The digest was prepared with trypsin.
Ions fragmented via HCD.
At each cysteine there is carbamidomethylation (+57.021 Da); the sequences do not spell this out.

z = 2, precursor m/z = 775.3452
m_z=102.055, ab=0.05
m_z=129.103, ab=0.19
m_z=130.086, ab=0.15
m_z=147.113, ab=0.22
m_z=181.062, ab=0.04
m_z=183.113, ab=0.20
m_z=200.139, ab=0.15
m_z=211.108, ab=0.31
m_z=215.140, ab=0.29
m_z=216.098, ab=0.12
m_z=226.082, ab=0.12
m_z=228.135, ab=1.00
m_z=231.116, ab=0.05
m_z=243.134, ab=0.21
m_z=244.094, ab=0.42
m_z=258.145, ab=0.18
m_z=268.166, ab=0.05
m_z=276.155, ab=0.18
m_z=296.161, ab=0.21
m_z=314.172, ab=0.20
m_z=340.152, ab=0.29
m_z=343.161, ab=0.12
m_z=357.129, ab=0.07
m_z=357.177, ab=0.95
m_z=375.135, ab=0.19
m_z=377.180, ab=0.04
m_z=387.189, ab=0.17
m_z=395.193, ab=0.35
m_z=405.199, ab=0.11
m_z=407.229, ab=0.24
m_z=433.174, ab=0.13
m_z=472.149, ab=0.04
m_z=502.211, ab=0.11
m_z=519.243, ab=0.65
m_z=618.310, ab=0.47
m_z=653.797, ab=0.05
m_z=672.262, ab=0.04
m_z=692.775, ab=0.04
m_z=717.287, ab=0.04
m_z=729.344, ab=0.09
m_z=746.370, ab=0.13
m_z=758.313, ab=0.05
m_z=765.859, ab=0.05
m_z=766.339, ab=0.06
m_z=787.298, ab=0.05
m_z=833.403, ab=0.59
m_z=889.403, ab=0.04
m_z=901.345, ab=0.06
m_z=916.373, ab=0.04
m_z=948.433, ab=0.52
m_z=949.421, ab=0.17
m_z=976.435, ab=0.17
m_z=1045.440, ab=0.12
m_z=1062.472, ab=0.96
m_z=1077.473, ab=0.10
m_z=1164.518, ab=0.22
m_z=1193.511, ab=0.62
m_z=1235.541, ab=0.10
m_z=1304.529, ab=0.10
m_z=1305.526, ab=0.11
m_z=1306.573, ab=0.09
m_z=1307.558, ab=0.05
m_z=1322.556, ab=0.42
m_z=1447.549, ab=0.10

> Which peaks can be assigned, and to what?
  147.113 y1
  276.155 y2
  405.199 y3
  519.243 y4
  618.310 y5
  746.370 y6
  833.403 y7
  948.433 y8
  1062.472 y9
  1193.511 y10
  1322.556 y11
  228.135 b2
  357.177 b3
  717.287 b6
  129.103 y1-H2O
  130.086 y1-NH3
  258.145 y2-H2O
  387.189 y3-H2O
  502.211 y4-NH3
  729.344 y6-NH3
  1045.440 y9-NH3
  1305.526 y11-NH3
  211.108 b2-NH3
  340.152 b3-NH3
  787.298 b7-NH3
  200.139 a2
  766.339 precursor-H2O++
  216.098 int(SQ)
  226.082 int(NE-H2O)
  244.094 int(NE)
  343.161 int(VNE)
  375.135 int(NEM)
  102.055 imm(E)

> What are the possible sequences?
LNEMNDSQVNEEK
Confidence: 99%